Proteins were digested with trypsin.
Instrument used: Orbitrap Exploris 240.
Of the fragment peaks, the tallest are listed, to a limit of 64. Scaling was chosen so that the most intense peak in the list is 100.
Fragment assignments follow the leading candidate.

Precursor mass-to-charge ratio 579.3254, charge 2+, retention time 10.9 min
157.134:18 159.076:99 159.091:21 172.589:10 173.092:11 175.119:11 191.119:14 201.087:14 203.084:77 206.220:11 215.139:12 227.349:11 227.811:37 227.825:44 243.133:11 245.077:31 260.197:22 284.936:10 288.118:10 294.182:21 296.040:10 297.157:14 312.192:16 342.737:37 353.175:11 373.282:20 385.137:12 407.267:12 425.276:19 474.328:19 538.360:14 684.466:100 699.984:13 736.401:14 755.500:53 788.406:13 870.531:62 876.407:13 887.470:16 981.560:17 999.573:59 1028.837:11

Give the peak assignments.
260.197 -> y2, 373.282 -> y3, 474.328 -> y4, 684.466 -> y6, 342.737 -> y6^2+, 755.500 -> y7, 870.531 -> y8, 999.573 -> y9, 159.076 -> b2, 288.118 -> b3, 981.560 -> y9-18, 385.137 -> b4-18, 173.092 -> AE-28 internal, 201.087 -> AE internal, 215.139 -> LT internal, 245.077 -> ED internal, 294.182 -> PLT-18 internal, 312.192 -> PLT internal, 425.276 -> PLTI internal, 538.360 -> PLTIL internal

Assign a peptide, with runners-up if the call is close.
SAEDAPLTILK
Confidence: 0.99
Not ruled out: none in contention

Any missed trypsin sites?
Zero missed sites.

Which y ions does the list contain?
y2, y3, y4, y6, y7, y8 and y9.

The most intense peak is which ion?
Ion y6 is the peak at m/z 684.466: the last 6 residues (PLTILK), charge 1+.